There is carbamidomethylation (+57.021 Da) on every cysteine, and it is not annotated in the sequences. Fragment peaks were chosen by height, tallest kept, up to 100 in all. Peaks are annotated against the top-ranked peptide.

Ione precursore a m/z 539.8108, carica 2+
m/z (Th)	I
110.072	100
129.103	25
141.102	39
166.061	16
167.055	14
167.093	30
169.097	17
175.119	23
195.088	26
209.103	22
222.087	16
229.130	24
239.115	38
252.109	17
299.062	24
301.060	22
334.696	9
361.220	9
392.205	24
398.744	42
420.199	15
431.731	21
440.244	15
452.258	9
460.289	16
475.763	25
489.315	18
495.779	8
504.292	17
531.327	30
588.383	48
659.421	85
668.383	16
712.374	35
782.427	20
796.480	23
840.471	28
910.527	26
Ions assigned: 489.315 y4, 588.383 y5 +V, 659.421 y6 +A, 796.480 y7 +H, 398.744 y7++, 910.527 y8 +N, 504.292 y9++ +P, 169.097 b2 +AP, 420.199 b4 +NH, 129.103 y1-H2O, 495.779 y9-NH3++, 141.102 a2, 392.205 a4, 209.103 int HA, 252.109 int NH, 110.072 imm. H
Best match: APNHAVVSRK
Estimated probability: 0.99
Runners-up: n/a
Mods: none | Formula: C46H79N17O13 | Precursor error: +2.5 ppm | Explained intensity: 53% | Observed mass: 1077.607 Da

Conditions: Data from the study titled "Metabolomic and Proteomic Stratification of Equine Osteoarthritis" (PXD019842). The sample was sourced from Equus caballus. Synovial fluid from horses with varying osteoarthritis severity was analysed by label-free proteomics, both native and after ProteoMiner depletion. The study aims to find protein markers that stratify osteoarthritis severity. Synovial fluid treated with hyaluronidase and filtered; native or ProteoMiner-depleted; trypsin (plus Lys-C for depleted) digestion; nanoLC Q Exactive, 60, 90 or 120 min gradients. Experimental condition: material: synovial fluid; extract: native (no depletion). Digestion: trypsin. These spectra were measured on Q Exactive.